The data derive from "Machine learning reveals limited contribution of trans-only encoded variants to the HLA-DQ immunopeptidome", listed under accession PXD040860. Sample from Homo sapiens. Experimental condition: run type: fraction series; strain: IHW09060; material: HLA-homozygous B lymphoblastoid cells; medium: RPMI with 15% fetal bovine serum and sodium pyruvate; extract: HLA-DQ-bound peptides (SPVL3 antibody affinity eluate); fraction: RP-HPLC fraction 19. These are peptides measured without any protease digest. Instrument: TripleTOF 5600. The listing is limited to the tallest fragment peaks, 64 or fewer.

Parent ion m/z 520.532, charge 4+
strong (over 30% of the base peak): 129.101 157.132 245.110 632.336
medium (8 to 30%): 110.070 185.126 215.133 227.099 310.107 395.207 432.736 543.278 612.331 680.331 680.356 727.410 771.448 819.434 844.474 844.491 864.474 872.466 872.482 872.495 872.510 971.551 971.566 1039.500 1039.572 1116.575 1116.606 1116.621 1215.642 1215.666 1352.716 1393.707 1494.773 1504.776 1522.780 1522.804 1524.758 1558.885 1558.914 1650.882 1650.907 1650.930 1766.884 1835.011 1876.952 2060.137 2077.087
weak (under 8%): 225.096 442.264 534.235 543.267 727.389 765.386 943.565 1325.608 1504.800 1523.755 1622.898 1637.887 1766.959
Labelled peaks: y_2+ 245.110; y_10+ 1116.575; y_11+ 1215.642; y_12+ 1352.716; y_14+ 1524.758; y_15+ 1637.887; y_15++ 819.434; y_16+ 1766.884; y_17+++ 632.336; b_2+ 185.126; b_4+ 442.264; b_7+ 727.389; b_8+ 864.474; b_8++ 432.736; b_17+ 1835.011; b_17+++ 612.331; y_2-H2O+ 227.099; y_17-H2O+ 1876.952; b_14-NH3+ 1558.885; a_2+ 157.132; Imm-H 110.070
Possible peptides:
1. AIKELGDHVTNLRKMGAPE, good, 90%
Formula: C89H151N27O28S
Theoretical neutral mass: 2078.0943 Da
Intensity explained: 41%
Bond coverage: 8 of 18